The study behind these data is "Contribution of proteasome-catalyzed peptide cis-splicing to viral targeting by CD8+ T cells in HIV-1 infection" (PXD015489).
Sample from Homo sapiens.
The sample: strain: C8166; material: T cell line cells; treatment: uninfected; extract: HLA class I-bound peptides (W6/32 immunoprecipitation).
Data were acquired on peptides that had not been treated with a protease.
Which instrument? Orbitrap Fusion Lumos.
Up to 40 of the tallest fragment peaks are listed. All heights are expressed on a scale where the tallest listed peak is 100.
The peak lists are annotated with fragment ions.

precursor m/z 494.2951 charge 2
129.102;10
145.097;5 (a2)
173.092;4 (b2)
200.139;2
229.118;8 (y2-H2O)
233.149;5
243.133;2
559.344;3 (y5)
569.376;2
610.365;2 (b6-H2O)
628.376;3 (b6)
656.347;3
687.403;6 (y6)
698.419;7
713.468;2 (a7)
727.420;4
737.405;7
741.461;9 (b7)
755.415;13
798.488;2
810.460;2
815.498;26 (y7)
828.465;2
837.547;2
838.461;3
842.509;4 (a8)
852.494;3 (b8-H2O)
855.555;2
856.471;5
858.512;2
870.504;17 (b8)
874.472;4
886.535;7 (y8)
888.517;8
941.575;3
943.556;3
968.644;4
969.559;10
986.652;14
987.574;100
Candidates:
1. TAKQKALEV, probability 0.99
Modified residues: none
Theoretical neutral mass: 986.5760 Da
Precursor mass error: -0.4 ppm
Bonds covered: 7 of 8
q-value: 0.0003
Source protein: Probable bifunctional dTTP/UTP pyrophosphatase/methyltransferase protein (ASMTL, O95671)
Species: Homo sapiens
Observed mass: 986.576 Da